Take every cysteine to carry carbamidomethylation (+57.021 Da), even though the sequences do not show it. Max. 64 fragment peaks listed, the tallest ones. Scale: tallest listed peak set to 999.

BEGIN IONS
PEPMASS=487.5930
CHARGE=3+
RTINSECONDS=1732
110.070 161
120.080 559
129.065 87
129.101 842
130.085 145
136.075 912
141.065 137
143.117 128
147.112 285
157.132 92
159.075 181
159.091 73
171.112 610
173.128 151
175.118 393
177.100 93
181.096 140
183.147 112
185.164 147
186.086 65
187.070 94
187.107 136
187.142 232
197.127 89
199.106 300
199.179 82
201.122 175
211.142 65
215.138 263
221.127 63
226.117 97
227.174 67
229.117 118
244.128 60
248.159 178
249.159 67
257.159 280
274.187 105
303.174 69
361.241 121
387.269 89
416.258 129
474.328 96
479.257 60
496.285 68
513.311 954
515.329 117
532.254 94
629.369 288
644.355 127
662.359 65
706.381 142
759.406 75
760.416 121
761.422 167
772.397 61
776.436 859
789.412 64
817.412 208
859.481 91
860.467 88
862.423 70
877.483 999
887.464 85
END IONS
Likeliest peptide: KIGFEGGQMPLQR
Reliability: possible, 45%
Competing matches: KIGFEGGQMPIQR - possible, 45%
Peak assignments under the best match: 513.311 y4; 120.080 Imm-F; 175.118 y1; 257.159 y4++; 817.412 b8; 416.258 y3; 644.355 y5; 303.174 y2; 496.285 y4-NH3; 772.397 y6

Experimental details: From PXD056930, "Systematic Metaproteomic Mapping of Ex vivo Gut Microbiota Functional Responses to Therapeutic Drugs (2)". Recorded for this sample: organism: human gut metagenome; material: feces (ex vivo cultured gut microbiota). The protease here was trypsin. Mass spectrometer Orbitrap Exploris 480, fragmentation HCD.